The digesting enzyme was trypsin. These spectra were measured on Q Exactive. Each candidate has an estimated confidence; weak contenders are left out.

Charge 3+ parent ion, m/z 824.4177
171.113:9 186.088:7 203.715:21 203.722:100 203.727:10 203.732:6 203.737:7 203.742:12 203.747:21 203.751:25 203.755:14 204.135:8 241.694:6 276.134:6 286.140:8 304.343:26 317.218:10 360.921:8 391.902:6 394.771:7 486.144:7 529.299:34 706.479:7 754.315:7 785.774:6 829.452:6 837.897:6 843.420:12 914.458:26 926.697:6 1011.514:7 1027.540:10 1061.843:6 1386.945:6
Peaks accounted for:
- y2, 204.135
- y3, 317.218
- y5, 529.299
- y8, 843.420
- y9, 914.458
- y10, 1027.540
- b2, 171.113
- b3, 286.140
Match: GLDYYTGVIYEAVLAGEQPDLGK [fairly high]
Mods: none
Theoretical neutral mass: 2470.2268 Da
Precursor mass error: +1.8 ppm
Matched intensity: 25%
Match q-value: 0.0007
Measured neutral mass: 2470.231 Da
Stretches of unproven order: G1-L2, Y4-V13, G16-Q18, P19-D20, G22-K23